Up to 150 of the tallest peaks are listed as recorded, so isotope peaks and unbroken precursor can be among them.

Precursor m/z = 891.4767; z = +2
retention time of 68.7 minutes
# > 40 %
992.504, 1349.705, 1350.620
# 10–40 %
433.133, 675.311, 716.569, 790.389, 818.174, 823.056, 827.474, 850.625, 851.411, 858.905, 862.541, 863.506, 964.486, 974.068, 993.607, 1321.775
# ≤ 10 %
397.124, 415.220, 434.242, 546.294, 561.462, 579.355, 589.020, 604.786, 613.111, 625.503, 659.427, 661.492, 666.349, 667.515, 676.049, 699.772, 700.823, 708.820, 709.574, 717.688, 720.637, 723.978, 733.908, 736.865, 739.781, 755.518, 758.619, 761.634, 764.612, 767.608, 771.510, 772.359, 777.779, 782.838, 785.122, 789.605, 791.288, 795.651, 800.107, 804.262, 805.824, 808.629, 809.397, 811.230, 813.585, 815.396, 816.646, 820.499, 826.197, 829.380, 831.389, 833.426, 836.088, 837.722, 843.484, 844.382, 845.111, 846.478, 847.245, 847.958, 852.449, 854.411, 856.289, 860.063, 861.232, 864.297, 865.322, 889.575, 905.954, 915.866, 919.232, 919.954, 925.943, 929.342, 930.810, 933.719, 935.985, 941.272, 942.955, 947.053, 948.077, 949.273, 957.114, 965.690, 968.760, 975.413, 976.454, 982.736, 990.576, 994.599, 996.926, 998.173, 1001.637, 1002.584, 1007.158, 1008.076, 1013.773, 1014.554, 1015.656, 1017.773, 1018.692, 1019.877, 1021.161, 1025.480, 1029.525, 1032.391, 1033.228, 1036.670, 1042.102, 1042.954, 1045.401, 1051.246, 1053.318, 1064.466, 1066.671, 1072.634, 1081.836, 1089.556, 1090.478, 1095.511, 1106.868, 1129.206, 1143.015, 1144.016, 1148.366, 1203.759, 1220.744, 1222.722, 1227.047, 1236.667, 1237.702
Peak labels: 546.294 y5 | 790.389 y7 | 1350.620 y11 | 992.504 b7 | 1089.556 b8 | 1236.667 b9 | 1349.705 b10 | 675.311 y6-H2O | 772.359 y7-H2O | 809.397 y13-NH3^2+ | 415.220 b3-NH3 | 666.349 b10-H2O^2+
Putative peptide: FRKFHYLPFLPSTE (confidence 0.90)
Precursor error: +4.9 ppm
Explained intensity: 29%
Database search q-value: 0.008
Protein match: HLA class II histocompatibility antigen, DR alpha chain (HLA-DRA, P01903)
Organism: Homo sapiens
Measured neutral mass: 1780.939 Da
Order taken from the database: F1-K3, F4-L7, P11-E14

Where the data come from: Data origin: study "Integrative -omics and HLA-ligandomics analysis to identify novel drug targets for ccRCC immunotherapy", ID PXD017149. Species of origin: Homo sapiens. The sample: material: tumor tissue; clinical group: clear cell renal cell carcinoma. These are peptides measured without any protease digest. Instrument used: LTQ Orbitrap. Fragmentation used: CID.